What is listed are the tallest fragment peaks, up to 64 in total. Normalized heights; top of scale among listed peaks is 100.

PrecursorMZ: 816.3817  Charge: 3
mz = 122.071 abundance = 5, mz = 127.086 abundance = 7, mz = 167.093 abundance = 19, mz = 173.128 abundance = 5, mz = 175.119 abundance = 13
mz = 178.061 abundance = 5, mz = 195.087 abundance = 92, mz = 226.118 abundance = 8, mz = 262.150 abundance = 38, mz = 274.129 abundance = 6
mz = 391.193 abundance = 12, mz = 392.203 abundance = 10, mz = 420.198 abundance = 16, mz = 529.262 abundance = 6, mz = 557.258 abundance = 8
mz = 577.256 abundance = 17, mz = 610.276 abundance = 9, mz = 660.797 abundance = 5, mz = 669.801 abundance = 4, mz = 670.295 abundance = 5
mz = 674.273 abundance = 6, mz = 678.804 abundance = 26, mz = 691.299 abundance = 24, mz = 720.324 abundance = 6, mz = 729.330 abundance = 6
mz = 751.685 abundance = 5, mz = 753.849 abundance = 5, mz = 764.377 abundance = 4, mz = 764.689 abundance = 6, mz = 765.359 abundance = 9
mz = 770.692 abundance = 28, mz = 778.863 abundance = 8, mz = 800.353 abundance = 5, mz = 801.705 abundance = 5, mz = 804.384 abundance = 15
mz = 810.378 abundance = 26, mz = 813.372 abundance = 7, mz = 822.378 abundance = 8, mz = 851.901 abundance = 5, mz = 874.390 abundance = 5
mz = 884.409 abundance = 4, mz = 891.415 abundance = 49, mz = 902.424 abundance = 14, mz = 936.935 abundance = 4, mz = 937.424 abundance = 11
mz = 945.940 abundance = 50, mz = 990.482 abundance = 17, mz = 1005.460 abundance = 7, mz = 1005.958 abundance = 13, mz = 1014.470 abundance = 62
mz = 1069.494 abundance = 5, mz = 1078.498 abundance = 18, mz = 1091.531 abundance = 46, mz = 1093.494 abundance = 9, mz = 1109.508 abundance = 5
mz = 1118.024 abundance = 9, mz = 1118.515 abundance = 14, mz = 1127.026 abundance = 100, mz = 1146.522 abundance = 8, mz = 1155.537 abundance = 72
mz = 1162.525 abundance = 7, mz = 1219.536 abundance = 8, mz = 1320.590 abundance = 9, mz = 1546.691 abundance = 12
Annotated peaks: y1 +R (175.119), y2 +S (262.150), y3 +E (391.193), y5 +GE (577.256), y6 +N (691.299), y7 +L (804.384), y8 +S (891.415), y9 +V (990.482), y10 +T (1091.531), y12 +ND (1320.590), y12²⁺ (660.797), y14 +PE (1546.691), y15²⁺ +R (851.901), y16²⁺ +T (902.424), y17²⁺ +S (945.940), y18²⁺ +H (1014.470), y19²⁺ +Q (1078.498), y20²⁺ +P (1127.026), y20³⁺ (751.685), y21²⁺ +G (1155.537), y21³⁺ (770.692), b2 +HG (195.087), b4 +PQ (420.198), b5 +H (557.258), b12²⁺ (678.804), b13²⁺ +T (729.330), b14²⁺ +V (778.863), b15²⁺ +S (822.378), b20²⁺ (1093.494), y6-NH3 (674.273), y8-NH3 (874.390), y17-H2O²⁺ (936.935), y17-NH3²⁺ (937.424), y18-H2O²⁺ (1005.460), y18-NH3²⁺ (1005.958), y19-H2O²⁺ (1069.494), y20-H2O²⁺ (1118.024), y20-NH3²⁺ (1118.515), y21-H2O²⁺ (1146.522), b3-H2O (274.129), b8-NH3 (884.409), b12-H2O²⁺ (669.801), b12-NH3²⁺ (670.295), b13-H2O²⁺ (720.324), b15-H2O²⁺ (813.372), a2 (167.093), a4 (392.203), a5 (529.262), prec-H2O³⁺ (810.378), internal PQ (226.118)
Sequence: HGPQHSTRPENDTVSLNGEESR
How sure: 99%
Formula: C98H155N35O39 | Intensity explained: 92% | Bonds covered: 18 of 21 | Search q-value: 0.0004

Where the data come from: Peptides were generated by digestion with trypsin. Analysis was carried out on Orbitrap Fusion.